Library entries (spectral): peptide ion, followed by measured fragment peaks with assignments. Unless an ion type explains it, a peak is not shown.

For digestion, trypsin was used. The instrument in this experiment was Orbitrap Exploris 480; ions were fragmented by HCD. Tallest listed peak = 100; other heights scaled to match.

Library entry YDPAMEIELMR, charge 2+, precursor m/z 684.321
<peaks>
136.08[48] <immonium Y>
141.10[50] <int PA-CO>
169.10[65] <int PA>
175.12[14] <y1>
185.09[3] <int DP-CO>
213.09[4] <int DP>
251.10[21] <a2>
261.09[6] <int ME>
279.10[16] <b2>
284.12[10] <int DPA>
289.13[4] <y2-NH3>
300.14[11] <int PAM>
306.16[5] <y2>
376.15[3] <b3>
419.25[13] <y3>
429.18[18] <b4-H2O>
447.18[4] <b4>
542.27[3] <int PAMEI>
545.27[34] <y9++>
548.29[24] <y4>
661.37[40] <y5>
671.30[4] <int PAMEIE>
772.40[5] <y6-H2O>
790.41[61] <y6>
921.45[100] <y7>
974.48[3] <y8-H2O>
992.49[76] <y8>
1089.54[67] <y9>
1204.57[4] <y10>
</peaks>
Match confidence: high

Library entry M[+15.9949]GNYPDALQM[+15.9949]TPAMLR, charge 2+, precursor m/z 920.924
<peaks>
136.08[49] <immonium Y>
175.12[40] <y1>
205.06[63] <b2>
319.11[51] <b3>
454.18[16] <a4>
482.17[26] <b4>
587.34[29] <y5>
680.34[19] <y12++>
688.38[18] <y6>
835.42[17] <y7>
899.48[19] <y8-CH4SO>
963.47[26] <y8>
1012.56[12] <y9-CH4SO>
1076.56[15] <y9>
1083.60[11] <y10-CH4SO>
1147.60[17] <y10>
1295.68[75] <y12-CH4SO>
1359.68[100] <y12>
</peaks>
Match confidence: high

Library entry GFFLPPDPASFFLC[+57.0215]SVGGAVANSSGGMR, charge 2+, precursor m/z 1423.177
<peaks>
120.08[100] <immonium F>
175.12[10] <y1>
177.10[16] <a2>
205.10[25] <b2>
310.14[55] <int PPD>
352.17[80] <b3>
478.23[12] <int PPDPA>
708.31[9] <y7>
779.35[17] <y8>
878.41[8] <y9>
1006.47[8] <y11>
1063.50[32] <y12>
1162.56[8] <y13>
1191.06[57] <y24++>
1249.60[13] <y14>
1409.63[19] <y15>
1410.63[21] <y15 13C>
1522.71[12] <y16>
1523.72[15] <y16 13C>
</peaks>
Match confidence: high